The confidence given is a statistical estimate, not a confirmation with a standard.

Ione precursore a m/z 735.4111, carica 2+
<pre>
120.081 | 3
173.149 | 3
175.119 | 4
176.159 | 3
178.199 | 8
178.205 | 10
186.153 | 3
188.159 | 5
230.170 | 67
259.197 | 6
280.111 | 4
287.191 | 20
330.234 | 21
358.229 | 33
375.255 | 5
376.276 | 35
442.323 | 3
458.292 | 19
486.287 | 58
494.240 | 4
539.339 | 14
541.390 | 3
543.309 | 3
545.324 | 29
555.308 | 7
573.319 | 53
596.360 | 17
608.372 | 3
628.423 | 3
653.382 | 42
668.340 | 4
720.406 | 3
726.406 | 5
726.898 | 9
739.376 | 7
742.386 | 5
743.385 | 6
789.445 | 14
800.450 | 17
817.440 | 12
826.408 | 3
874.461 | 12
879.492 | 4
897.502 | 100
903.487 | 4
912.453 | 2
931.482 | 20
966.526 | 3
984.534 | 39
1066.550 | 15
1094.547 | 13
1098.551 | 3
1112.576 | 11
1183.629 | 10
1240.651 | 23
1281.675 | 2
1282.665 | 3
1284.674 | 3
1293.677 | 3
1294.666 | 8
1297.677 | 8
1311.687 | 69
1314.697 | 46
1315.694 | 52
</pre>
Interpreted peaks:
- immonium F, 120.081
- tag ion, 230.170
- a1, 259.197
- b1, 287.191
- a2, 330.234
- b2, 358.229
- y1, 376.276
- a3, 458.292
- b3, 486.287
- y2, 539.339
- a4, 545.324
- b4-H2O, 555.308
- b4, 573.319
- y3, 596.360
- y4, 653.382
- precursor-H2O²⁺, 726.406
- precursor-NH3²⁺, 726.898
- a6, 789.445
- y5, 800.450
- b6, 817.440
- b7, 874.461
- y6, 897.502
- a8, 903.487
- b8, 931.482
- y7-H2O, 966.526
- y7, 984.534
- a9, 1066.550
- b9, 1094.547
- y9, 1183.629
Best candidate: (tmt)-GAQSPFGGYK(tmt) (0.99)
Formula: C62[13C]8H106N14[15N]2O18 | Precursor mass error: -0.2 ppm | Cleavages seen: 9 of 9 | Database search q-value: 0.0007 | Protein match: Aldehyde dehydrogenase, mitochondrial (Aldh2, P47738) | Neutral mass: 1468.808 Da | Peptide ends: one end was not made by the enzyme | Order taken from the database: none

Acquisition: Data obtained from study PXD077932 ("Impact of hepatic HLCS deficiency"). Species of origin: Mus musculus. The sample: run type: fraction series; material: liver; genotype: Hlcs floxed; time: 24 h fasted; tmt mix: eGFP-injected control and iCre-injected Hlcs liver knockout; fraction: 9. Proteins were cut into peptides with trypsin. Acquired on Orbitrap Fusion Lumos with HCD.